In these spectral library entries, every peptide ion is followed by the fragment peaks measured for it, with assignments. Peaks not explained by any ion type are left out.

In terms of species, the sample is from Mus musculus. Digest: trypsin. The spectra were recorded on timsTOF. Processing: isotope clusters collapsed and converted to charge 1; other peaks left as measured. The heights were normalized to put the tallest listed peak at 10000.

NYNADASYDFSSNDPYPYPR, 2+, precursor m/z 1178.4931
Mz 175.1190 Int 439 y1;
Mz 186.0880 Int 656 internal-NA;
Mz 250.1187 Int 2078 a2;
Mz 255.1453 Int 335 y2-NH3;
Mz 261.0866 Int 453 b2-NH3;
Mz 272.1717 Int 2063 y2;
Mz 278.1136 Int 2974 b2;
Mz 301.1138 Int 519 internal-NAD;
Mz 349.1490 Int 182 internal-YNA;
Mz 372.1497 Int 308 internal-NADA;
Mz 374.1459 Int 169 b3-H2O;
Mz 375.1285 Int 604 b3-NH3;
Mz 392.1559 Int 1470 b3;
Mz 435.2346 Int 152 y3;
Mz 446.1664 Int 253 b4-NH3;
Mz 463.1928 Int 806 b4;
Mz 464.1808 Int 361 internal-YNAD;
Mz 515.2623 Int 147 y4-NH3;
Mz 532.2874 Int 3113 y4;
Mz 560.2124 Int 178 b5-H2O;
Mz 561.1975 Int 392 b5-NH3;
Mz 578.2186 Int 374 b5;
Mz 632.2286 Int 545 b6-NH3;
Mz 649.2626 Int 398 b6;
Mz 719.2662 Int 232 b7-NH3;
Mz 736.2883 Int 179 b7;
Mz 792.4040 Int 10000 y6;
Mz 907.4326 Int 339 y7;
Mz 1021.4746 Int 335 y8;
Mz 1108.5066 Int 900 y9;
Mz 1195.5367 Int 1921 y10;
Mz 1342.6060 Int 2091 y11;
Mz 1439.6234 Int 171 y12-H2O;
Mz 1457.6334 Int 2629 y12;
Mz 1620.6963 Int 2340 y13;
Mz 1707.7260 Int 3267 y14;
Mz 1778.7590 Int 1898 y15;
Mz 1893.7969 Int 1931 y16;
Mz 1964.8339 Int 610 y17
Est. probability: 99%

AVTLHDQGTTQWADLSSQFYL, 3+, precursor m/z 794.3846
Mz 171.1127 Int 1994 b2;
Mz 272.1588 Int 1841 b3;
Mz 295.1644 Int 7588 y2;
Mz 303.1280 Int 2208 internal-SSQ;
Mz 363.1654 Int 1944 internal-SQF;
Mz 373.1488 Int 2804 internal-WAD;
Mz 450.1987 Int 1950 internal-SSQF;
Mz 696.3261 Int 1636 b13-H2O++;
Mz 762.8539 Int 1596 b14++;
Mz 765.3931 Int 2596 b7;
Mz 804.3881 Int 5294 b8-H2O;
Mz 819.4045 Int 1410 b15++;
Mz 822.4048 Int 5069 b8;
Mz 905.4409 Int 2712 b9-H2O;
Mz 923.4529 Int 6093 b9;
Mz 1006.4954 Int 3817 b10-H2O;
Mz 1024.5046 Int 2294 b10;
Mz 1134.5569 Int 5757 b11-H2O;
Mz 1152.5590 Int 10000 b11;
Mz 1338.6420 Int 6537 b12;
Mz 1409.6736 Int 3196 b13;
Mz 1524.7076 Int 2305 b14
Est. probability: 99%